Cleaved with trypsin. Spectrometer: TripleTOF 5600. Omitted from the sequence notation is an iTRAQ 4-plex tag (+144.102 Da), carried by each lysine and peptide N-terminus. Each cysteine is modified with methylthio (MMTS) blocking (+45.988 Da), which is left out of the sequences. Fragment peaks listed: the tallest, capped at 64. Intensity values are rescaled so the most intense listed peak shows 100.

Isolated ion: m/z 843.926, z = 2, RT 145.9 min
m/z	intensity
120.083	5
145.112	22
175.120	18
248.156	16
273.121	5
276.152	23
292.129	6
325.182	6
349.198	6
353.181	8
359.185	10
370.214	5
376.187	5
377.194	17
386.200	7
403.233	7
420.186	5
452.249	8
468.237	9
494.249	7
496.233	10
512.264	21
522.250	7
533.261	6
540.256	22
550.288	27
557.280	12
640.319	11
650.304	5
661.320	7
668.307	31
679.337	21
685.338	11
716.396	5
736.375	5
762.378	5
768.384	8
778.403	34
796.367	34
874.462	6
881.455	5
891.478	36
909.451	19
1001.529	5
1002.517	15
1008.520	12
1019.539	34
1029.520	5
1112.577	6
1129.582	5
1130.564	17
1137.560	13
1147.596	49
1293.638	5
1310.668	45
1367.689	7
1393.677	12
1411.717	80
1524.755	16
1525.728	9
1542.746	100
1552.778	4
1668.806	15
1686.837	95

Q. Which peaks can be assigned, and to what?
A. {"175.120": "y1", "403.233": "y3", "550.288": "y4", "679.337": "y5", "778.403": "y6", "891.478": "y7", "1019.539": "y8", "1147.596": "y9", "1310.668": "y10", "1411.717": "y11", "276.152": "b1", "377.194": "b2", "540.256": "b3", "668.307": "b4", "796.367": "b5", "909.451": "b6", "1008.520": "b7", "1137.560": "b8", "273.121": "y2-NH3", "386.200": "y3-NH3", "533.261": "y4-NH3", "661.320": "y5-H2O", "874.462": "y7-NH3", "1001.529": "y8-H2O", "1002.517": "y8-NH3", "1129.582": "y9-H2O", "1130.564": "y9-NH3", "1293.638": "y10-NH3", "1393.677": "y11-H2O", "359.185": "b2-H2O", "522.250": "b3-H2O", "650.304": "b4-H2O", "248.156": "a1", "349.198": "a2", "512.264": "a3", "640.319": "a4", "881.455": "a6", "1686.837": "p", "292.129": "YQ internal", "420.186": "YQQ internal", "120.083": "immonium F"}

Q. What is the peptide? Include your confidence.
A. MTYQQLVEFLDR - 0.99

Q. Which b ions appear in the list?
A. b1, b2, b3, b4, b5, b6, b7 and b8.

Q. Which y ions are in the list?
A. y1, y3, y4, y5, y6, y7, y8, y9, y10 and y11.

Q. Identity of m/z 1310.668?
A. Ion: y10. m/z: 1310.668. Corresponds to the last 10 residues (YQQLVEFLDR), charge 1+.

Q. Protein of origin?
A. Uncharacterized protein (DN052_14835, A0A2W1JZT8), residues 1 to 12.